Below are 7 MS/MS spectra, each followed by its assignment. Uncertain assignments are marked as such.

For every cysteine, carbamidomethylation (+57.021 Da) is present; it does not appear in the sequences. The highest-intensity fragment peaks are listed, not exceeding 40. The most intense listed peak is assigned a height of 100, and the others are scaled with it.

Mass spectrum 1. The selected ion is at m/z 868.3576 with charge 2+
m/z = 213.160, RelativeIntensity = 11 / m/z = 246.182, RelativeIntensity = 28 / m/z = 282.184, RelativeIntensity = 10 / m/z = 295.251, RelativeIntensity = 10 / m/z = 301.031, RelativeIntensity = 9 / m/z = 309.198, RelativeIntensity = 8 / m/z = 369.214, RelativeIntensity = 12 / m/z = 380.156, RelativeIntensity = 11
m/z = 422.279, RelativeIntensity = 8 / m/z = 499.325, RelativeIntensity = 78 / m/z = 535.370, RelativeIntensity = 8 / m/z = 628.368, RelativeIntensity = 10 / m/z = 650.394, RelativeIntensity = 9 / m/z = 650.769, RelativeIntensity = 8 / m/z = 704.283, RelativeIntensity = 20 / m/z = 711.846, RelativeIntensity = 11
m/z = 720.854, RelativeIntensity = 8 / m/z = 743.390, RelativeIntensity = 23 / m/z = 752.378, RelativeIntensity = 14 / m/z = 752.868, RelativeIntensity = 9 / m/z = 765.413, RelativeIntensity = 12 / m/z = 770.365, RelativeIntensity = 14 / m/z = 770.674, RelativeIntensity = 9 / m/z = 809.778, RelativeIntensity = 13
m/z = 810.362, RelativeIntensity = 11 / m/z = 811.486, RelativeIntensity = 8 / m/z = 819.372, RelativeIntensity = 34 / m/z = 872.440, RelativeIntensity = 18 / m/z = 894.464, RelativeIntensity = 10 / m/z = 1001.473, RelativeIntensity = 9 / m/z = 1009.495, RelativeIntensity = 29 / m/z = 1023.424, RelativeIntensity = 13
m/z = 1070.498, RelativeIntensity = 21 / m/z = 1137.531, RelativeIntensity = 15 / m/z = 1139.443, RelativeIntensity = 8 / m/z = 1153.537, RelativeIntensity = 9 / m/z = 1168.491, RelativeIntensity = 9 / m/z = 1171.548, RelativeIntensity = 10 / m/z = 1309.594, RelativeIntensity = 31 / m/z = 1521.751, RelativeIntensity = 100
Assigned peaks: 246.182: y2 +VK, 499.325: y5 +PGV, 628.368: y6 +E, 743.390: y7 +D, 872.440: y8 +E, 1001.473: y9 +E, 1168.491: y10 +S[+79.9663], 213.160: b2 +VL, 380.156: b3 +S[+79.9663], 1070.498: y10-H3PO4, 1171.548: y11-H3PO4, 282.184: b3-H3PO4, 369.214: b4-H3PO4, 819.372: p-H3PO4 2+
Possible sequences: {"VLS[+79.9663]STS[+79.9663]EEDEPGVVK": "85%", "VLSS[+79.9663]TS[+79.9663]EEDEPGVVK": "10%"}
The site of the modification is ambiguous.
PTMs: phosphorylation on S3 and phosphorylation on S6
Error: +0.3 ppm
Protein match: Nuclear receptor coactivator 7 (NCOA7, Q8NI08)
Observed mass: 1734.701 Da

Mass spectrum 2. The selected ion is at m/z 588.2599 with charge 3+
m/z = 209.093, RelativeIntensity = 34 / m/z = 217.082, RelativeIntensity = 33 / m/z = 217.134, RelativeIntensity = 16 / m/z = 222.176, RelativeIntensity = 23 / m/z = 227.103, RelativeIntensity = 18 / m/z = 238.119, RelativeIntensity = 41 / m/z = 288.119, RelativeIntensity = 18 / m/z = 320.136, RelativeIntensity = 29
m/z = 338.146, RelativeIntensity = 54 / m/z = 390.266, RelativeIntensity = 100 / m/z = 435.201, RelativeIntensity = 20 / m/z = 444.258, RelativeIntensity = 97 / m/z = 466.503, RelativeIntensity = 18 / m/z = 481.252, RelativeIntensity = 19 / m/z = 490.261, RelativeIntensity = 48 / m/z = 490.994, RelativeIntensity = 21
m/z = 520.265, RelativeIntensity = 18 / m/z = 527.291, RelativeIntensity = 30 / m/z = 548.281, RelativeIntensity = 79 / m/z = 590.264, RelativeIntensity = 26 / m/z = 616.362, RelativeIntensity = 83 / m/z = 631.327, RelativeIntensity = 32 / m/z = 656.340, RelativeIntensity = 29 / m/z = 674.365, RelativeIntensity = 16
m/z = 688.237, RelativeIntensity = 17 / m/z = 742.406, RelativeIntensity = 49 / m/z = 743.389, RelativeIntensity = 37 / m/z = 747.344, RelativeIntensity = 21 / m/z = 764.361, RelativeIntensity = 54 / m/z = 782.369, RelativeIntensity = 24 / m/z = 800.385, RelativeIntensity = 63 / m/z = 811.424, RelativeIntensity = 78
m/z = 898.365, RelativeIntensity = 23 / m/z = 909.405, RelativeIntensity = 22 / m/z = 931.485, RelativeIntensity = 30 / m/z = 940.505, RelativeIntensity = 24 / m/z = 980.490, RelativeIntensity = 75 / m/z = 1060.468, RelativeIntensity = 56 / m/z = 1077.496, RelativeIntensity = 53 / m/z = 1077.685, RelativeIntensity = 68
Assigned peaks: 444.258: y4, 898.365: y8, 338.146: b3 +HAE, 435.201: b4 +P, 548.281: b5 +L, 764.361: b7 +TD, 527.291: y5-H3PO4, 656.340: y6-H3PO4, 800.385: y8-H3PO4, 320.136: b3-H2O, 631.327: b6-H2O
Possible sequences: {"HAEPLTDTGSET[+79.9663]PTAR": "90%", "HAEPLTDTGS[+79.9663]ETPTAR": "10%"}
The site of the modification is ambiguous.
PTMs: phosphorylation on T12
Error: +0.5 ppm
Protein match: Glutamate-rich protein 1 (ERICH1, Q86X53)
Observed mass: 1761.758 Da

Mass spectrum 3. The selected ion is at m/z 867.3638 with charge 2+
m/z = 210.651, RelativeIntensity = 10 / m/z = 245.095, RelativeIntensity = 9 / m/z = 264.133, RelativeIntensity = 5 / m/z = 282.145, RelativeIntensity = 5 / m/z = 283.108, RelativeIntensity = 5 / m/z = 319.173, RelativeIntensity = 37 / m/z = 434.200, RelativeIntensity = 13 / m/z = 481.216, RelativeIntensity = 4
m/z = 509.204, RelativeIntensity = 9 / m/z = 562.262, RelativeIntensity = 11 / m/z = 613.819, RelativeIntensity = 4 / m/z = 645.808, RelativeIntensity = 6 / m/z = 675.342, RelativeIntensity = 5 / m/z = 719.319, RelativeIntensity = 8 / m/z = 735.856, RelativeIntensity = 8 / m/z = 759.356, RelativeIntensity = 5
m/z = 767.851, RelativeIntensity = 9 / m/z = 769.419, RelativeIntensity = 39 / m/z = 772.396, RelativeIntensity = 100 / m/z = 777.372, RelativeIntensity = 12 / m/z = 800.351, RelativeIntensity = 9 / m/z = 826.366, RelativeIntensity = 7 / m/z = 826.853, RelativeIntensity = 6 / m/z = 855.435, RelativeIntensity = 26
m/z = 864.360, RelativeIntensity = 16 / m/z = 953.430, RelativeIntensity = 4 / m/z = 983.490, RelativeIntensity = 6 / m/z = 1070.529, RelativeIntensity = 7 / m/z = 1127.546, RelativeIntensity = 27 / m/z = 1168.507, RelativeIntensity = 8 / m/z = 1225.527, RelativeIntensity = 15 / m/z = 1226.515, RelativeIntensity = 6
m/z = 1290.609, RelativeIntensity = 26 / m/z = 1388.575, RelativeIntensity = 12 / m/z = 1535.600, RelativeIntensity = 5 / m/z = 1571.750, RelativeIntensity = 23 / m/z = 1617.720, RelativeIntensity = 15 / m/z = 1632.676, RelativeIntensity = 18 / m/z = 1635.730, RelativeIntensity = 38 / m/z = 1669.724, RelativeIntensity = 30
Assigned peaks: 319.173: y3 +GSR, 434.200: y4 +D, 562.262: y5 +Q, 675.342: y6 +L, 772.396: y7 +P, 1168.507: y10 +SQT[+79.9663], 1225.527: y11 +G, 1388.575: y12 +Y, 1535.600: y13 +M[+15.9949], 1632.676: y14 +P, 509.204: b4, 855.435: y8-H3PO4, 983.490: y9-H3PO4, 1070.529: y10-H3PO4, 1127.546: y11-H3PO4, 1290.609: y12-H3PO4, 645.808: y12-H3PO4 2+, 719.319: y13-H3PO4 2+, 767.851: y14-H3PO4 2+, 282.145: b3-CH4SO, 864.360: b8-H3PO4, 481.216: a4, 245.095: internal-PM[+15.9949]
Possible sequences: {"TPM[+15.9949]YGSQT[+79.9663]PLQDGSR": "98%"}
PTMs: oxidation on M3 and phosphorylation on T8
Error: +0.2 ppm
Protein match: Transcription elongation factor SPT5 (SUPT5H, O00267)
Observed mass: 1732.713 Da

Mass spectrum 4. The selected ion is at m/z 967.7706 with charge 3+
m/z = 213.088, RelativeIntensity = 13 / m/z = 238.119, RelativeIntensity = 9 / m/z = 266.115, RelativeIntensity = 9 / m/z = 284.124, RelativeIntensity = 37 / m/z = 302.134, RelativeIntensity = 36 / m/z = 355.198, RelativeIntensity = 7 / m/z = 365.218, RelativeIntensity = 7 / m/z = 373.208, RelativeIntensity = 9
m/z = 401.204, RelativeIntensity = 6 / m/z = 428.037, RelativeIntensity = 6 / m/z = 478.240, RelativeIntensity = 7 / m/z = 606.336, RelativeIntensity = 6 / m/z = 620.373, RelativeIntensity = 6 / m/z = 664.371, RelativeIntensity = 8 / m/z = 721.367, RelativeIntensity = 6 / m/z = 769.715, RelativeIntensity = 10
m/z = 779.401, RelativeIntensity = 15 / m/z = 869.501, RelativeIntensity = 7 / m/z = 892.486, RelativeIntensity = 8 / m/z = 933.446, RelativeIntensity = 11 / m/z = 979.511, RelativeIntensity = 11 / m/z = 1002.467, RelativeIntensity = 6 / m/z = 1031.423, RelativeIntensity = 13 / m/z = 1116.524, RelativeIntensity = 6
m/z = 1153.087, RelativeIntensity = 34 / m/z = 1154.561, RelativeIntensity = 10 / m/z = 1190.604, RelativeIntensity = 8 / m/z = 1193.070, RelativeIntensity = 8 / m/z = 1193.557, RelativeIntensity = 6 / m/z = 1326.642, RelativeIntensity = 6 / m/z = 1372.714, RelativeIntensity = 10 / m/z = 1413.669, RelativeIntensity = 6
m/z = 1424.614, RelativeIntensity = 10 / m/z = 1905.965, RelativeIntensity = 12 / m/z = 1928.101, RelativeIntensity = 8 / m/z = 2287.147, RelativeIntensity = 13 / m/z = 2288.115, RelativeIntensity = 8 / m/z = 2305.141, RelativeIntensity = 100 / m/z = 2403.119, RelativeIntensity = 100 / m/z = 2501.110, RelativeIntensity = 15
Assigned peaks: 1031.423: y8, 2501.110: y22, 302.134: b3 +ETA, 401.204: b4 +V, 478.240: y4-H3PO4, 606.336: y5-H3PO4, 721.367: y6-H3PO4, 933.446: y8-H3PO4, 1424.614: y12-H3PO4, 2403.119: y22-H3PO4, 213.088: b2-H2O, 284.124: b3-H2O, 1154.561: b22-H2O 2+, 373.208: a4, 365.218: internal-PGPL
Possible sequences: {"ETAVPGPLGIEDISPNLS[+79.9663]PDDKS[+79.9663]FSR": "45%", "ETAVPGPLGIEDISPNLS[+79.9663]PDDKSFS[+79.9663]R": "40%"}
The site of the modification is ambiguous.
Observed mass: 2900.290 Da

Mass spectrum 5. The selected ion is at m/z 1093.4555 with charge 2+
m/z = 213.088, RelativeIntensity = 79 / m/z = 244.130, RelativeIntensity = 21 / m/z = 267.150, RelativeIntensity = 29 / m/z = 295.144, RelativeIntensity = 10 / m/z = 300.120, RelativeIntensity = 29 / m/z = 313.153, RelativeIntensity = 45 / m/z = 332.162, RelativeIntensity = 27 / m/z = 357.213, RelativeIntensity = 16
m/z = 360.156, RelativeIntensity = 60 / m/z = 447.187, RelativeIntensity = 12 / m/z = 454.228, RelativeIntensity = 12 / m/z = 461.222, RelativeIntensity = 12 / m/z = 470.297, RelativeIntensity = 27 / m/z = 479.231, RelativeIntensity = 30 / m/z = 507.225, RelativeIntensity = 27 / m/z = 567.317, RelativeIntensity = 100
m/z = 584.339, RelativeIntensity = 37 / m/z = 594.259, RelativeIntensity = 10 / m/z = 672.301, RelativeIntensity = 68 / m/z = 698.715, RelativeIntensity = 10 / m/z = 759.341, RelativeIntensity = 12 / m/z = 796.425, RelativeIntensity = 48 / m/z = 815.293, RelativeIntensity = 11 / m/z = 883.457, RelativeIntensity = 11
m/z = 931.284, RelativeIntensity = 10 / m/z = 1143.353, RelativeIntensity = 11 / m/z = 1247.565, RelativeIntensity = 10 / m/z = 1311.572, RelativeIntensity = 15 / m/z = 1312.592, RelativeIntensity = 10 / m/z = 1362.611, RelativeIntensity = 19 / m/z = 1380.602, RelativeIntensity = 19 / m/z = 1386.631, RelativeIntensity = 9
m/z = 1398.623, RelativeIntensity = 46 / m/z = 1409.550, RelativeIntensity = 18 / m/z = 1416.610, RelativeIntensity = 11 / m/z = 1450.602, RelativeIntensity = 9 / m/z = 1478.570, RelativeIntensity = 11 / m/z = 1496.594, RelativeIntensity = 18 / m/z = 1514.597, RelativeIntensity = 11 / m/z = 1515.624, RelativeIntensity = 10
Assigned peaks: 313.153: y2 +FF, 672.301: y5 +PDF, 759.341: y6 +S, 244.130: b2 +KD, 357.213: b3 +I, 470.297: b4 +L, 584.339: b5 +N, 796.425: b7 +PD, 883.457: b8 +S, 1514.597: b13, 295.144: y2-H2O, 567.317: b5-NH3, 1409.550: b12-H2O, 1416.610: b13-H3PO4, 1450.602: b13-CH4SO, 1496.594: b13-H2O, 213.088: internal-PD, 300.120: internal-PDS, 360.156: internal-PDF, 447.187: internal-SPDF, 507.225: internal-PDFF
Possible sequences: {"KDILNPDSS[+79.9663]M[+15.9949]ETSPDFFF": "85%", "KDILNPDS[+79.9663]SM[+15.9949]ETSPDFFF": "10%", "KDILNPDSSM[+15.9949]ET[+79.9663]SPDFFF": "5%"}
The site of the modification is ambiguous.
PTMs: phosphorylation on S9 and oxidation on M10
Error: +0.1 ppm
Protein match: Gamma-interferon-inducible protein 16 (IFI16, Q16666)
Observed mass: 2184.896 Da

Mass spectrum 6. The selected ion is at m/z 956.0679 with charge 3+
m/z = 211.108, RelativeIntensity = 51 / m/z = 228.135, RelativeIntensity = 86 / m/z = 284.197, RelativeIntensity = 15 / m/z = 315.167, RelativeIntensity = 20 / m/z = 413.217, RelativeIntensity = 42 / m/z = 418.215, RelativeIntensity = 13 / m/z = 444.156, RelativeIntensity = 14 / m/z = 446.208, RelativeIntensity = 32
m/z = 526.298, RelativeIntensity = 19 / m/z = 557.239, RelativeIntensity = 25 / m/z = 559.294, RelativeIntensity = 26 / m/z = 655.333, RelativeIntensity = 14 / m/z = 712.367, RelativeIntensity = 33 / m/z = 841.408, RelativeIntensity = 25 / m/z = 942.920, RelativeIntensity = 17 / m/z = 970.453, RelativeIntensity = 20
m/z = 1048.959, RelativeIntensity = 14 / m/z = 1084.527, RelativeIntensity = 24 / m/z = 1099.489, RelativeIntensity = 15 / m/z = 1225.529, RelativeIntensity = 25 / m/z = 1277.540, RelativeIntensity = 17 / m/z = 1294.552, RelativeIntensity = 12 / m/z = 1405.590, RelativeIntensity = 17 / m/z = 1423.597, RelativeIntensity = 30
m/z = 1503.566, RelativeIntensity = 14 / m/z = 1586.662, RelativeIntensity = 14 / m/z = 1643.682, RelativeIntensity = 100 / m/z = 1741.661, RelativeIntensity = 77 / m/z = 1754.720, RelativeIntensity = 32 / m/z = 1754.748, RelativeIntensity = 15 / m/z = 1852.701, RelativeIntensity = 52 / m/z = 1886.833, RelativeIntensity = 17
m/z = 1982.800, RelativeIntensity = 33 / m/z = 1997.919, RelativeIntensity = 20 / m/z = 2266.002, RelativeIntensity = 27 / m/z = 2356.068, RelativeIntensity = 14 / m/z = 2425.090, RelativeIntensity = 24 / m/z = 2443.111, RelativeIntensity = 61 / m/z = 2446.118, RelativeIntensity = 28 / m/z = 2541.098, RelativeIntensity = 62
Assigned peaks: 413.217: y3 +HEK, 526.298: y4 +I, 655.333: y5 +E, 712.367: y6 +G, 841.408: y7 +E, 970.453: y8 +E, 1099.489: y9 +E, 228.135: b2 +VQ, 315.167: b3 +S, 1225.529: y11-H3PO4, 1741.661: y15-H3PO4, 1982.800: y17-H3PO4, 2266.002: y20-H3PO4, 2541.098: y23-H3PO4, 211.108: b2-NH3, 284.197: internal-GLI
Possible sequences: {"VQSGMGLILQGYES[+79.9663]GS[+79.9663]EEEGEIHEK": "55%", "VQSGMGLILQGY[+79.9663]ESGS[+79.9663]EEEGEIHEK": "30%", "VQSGMGLILQGY[+79.9663]ES[+79.9663]GSEEEGEIHEK": "10%"}
The site of the modification is ambiguous.
Protein match: Serine/threonine-protein kinase PRP4 homolog (PRP4K, Q13523)
Observed mass: 2865.182 Da

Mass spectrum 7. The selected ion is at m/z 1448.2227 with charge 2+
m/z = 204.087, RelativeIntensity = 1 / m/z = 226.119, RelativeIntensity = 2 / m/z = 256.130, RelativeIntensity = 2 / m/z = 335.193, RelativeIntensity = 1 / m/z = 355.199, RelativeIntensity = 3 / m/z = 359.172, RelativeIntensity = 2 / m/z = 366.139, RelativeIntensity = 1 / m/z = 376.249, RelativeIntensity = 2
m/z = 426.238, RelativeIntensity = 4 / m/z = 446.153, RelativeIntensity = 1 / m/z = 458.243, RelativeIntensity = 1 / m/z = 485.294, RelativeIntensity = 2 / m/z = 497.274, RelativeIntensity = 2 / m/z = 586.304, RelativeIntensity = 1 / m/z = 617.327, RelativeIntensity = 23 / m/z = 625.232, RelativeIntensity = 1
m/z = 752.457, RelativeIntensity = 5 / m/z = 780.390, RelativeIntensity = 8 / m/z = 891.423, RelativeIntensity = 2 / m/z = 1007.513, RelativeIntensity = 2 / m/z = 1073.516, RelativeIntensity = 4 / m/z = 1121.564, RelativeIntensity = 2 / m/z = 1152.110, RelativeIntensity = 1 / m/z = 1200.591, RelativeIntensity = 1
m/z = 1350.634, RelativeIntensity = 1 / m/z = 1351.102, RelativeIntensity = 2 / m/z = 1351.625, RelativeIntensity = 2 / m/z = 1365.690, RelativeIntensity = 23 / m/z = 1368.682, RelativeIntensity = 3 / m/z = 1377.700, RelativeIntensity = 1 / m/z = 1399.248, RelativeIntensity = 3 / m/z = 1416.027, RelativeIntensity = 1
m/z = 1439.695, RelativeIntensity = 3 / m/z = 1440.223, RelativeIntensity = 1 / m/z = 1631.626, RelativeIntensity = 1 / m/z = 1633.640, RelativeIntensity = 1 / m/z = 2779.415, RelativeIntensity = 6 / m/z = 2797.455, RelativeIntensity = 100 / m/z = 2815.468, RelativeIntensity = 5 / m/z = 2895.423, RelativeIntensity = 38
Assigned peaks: 485.294: y4, 752.457: y7 +PGL, 1073.516: y10 +PGS[+79.9663], 256.130: b3 +[+42.0106]-AAA, 355.199: b4 +V, 426.238: b5 +A, 497.274: b6 +A, 1399.248: p-H3PO4 2+, 1439.695: p-NH3 2+
Possible sequences: {"[+42.0106]-AAAVAAPLAAGGEEAAATTSVPGS[+79.9663]PGLPGRR": "55%"}
Observed mass: 2894.431 Da

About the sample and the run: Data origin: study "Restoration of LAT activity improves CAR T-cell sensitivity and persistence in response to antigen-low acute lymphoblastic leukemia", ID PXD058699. Taxonomy: Homo sapiens. The study asks why CD22BBz CAR T-cells respond poorly to antigen-low leukemia, using SILAC phosphoproteomics. CD22BBz CAR Jurkat cells were co-incubated for 15 minutes with NALM6 cells expressing wild-type or low CD22. Heavy and light CAR-Jurkat cells were mixed per replicate, with label-flip in two of four replicates. The proteins underwent trypsin digestion. Data were collected on Q Exactive HF-X. Fragments with a clear isotope pattern were recalculated as singly charged ions.